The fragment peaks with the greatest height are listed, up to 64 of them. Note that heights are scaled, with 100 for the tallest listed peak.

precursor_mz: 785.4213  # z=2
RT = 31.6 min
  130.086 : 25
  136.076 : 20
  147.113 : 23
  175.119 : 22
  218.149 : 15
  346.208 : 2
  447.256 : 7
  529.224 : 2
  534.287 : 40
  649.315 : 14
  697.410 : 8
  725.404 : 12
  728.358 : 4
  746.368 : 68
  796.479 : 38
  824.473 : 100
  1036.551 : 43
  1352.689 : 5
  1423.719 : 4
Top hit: ARAGAANIVPN(+0.98)STGAAK (99%)
PTMs: deamidation on N11; Molecular formula: C65H112N22O23; Error: +0.6 ppm; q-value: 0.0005
Identified fragments: 824.473 is b9 | 746.368 is y8 | 1036.551 is b11 | 534.287 is y6 | 796.479 is a9 | 130.086 is y1-NH3 | 147.113 is y1 | 218.149 is y2 | 649.315 is y7 | 725.404 is b8 | 697.410 is a8 | 447.256 is y5 | 1352.689 is b15 | 728.358 is y8-H2O | 1423.719 is b16 | 346.208 is y4 | 529.224 is internal PN(+0.98)STGA

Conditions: Cleaved with trypsin. Instrument | Q Exactive.